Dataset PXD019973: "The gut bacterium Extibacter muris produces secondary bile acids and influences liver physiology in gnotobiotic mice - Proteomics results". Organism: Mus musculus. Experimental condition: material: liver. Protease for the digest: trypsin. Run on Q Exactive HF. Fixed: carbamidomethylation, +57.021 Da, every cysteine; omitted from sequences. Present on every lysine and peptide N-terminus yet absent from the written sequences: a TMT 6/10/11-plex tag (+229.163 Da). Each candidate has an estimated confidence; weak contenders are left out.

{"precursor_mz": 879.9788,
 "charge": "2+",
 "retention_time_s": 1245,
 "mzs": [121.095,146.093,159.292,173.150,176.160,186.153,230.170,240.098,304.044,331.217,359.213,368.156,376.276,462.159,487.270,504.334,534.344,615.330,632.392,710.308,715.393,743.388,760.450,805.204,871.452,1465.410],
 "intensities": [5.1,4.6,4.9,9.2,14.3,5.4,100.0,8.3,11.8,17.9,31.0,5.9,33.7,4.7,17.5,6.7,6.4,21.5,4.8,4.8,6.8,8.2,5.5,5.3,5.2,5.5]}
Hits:
* EQQQQQQQQK: 99%
Modified residues: only the fixed ones; Formula: C67[13C]8H125N21[15N]2O25; Bond coverage: 9 of 9; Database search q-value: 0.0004; Source protein: ATP-binding cassette sub-family F member 1 (Abcf1, Q6P542); Neutral mass: 1757.943 Da
Annotated peaks:
376.276  y1
504.334  y2
632.392  y3
760.450  y4
359.213  b1
487.270  b2
615.330  b3
743.388  b4
871.452  b5
331.217  a1
715.393  a4
230.170  tag ion